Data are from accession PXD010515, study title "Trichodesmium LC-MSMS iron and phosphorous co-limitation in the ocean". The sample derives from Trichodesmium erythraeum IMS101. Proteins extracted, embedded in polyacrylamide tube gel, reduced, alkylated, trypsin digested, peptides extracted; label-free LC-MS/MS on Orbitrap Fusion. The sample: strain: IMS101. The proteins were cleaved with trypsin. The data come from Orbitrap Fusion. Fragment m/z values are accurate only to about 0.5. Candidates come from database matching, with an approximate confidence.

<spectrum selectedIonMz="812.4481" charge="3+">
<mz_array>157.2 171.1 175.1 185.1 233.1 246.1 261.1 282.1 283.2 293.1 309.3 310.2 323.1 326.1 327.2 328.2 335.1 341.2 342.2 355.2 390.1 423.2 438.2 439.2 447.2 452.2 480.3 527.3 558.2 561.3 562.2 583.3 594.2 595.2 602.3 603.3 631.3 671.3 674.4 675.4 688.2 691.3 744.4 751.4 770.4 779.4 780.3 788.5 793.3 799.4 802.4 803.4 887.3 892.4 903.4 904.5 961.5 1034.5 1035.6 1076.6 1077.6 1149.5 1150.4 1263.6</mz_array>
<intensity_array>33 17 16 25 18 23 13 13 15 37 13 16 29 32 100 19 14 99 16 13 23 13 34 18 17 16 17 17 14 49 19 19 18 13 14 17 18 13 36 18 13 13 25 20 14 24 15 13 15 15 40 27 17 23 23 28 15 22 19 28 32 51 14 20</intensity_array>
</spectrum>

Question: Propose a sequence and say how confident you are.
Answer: AILPVHLFGQPLDMTQLMAIAR [0.98]

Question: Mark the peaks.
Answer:
157.2: a2 or y1-H2O
175.1: y1
185.1: b2
246.1: y2
341.2: y3-H2O
452.2: y8^2
561.3: y5
562.2: y5 isotope
603.3: a6
631.3: b6
674.4: y6
675.4: y6 isotope
744.4: b7 or y13^2
751.4: y20^3
802.4: y7
903.4: y8
1034.5: y9
1076.6: b10
1149.5: y10
1150.4: y10 isotope

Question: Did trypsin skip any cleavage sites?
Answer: Missed sites: 0.

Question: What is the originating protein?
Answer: DegT/DnrJ/EryC1/StrS aminotransferase (Tery_2511, Q111V7), residues 128 to 149.